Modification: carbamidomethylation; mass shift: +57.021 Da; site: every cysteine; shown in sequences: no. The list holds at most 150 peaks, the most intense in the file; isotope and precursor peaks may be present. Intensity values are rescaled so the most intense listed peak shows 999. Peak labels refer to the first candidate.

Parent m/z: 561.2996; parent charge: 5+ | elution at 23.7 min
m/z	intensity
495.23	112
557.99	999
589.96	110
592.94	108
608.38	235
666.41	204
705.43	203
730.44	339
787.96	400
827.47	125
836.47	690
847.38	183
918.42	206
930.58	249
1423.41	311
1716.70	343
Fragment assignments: y17+++ at 557.99 | y17++ at 836.47 | y16++ at 787.96 | y15++ at 730.44 | y9+ at 930.58 | y6+ at 608.38 | b10+ at 918.42 | y13++ at 666.41 | y7+ at 705.43 | b9+ at 847.38 | y17-H2O++ at 827.47 | b11++ at 495.23
Sequence: SSSSKDSPAAAAAPDGATATKPKPPPIGPK (90%)
Modifications: none; Elemental formula: C121H200N34O42; Mass error: +2.0 ppm; Matched intensity: 82%; Measured neutral mass: 2801.462 Da; Stretches of unproven order: S1-A9, G16-A17, T18-K21, P22-K23, P25-K30

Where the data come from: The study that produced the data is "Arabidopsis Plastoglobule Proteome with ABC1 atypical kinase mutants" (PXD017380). The sample was obtained from Arabidopsis thaliana. Conditions of this sample: strain: Col-0; time: 2.5 weeks growth; medium: soil, 16 hour photoperiod. Digest: trypsin. The measurements were made on Q Exactive.